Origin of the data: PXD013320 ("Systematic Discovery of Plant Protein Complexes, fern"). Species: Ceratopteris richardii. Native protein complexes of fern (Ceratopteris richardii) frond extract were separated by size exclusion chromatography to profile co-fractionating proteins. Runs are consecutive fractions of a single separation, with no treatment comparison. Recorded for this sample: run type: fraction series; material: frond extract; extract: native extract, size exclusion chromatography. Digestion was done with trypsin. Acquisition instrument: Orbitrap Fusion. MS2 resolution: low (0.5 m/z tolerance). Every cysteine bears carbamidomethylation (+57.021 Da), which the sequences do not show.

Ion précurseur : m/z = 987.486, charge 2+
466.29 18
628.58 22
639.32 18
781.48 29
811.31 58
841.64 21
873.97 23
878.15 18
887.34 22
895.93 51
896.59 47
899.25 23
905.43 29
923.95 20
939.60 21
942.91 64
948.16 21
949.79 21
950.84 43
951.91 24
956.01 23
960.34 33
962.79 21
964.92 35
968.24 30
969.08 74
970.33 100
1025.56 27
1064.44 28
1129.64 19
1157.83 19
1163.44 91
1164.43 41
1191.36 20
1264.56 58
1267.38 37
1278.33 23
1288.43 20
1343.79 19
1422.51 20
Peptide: NLNNMYQSVVTASTATLF
Probability correct: 0.75
Could also be: n/a
Measured neutral mass: 1972.957 Da
Peak labels: y6 639.32, y8 811.31, b7 878.15, b8-NH3 948.16, b9 1064.44, b10 1163.44, b10 13C 1164.43, b11 1264.56, b13 1422.51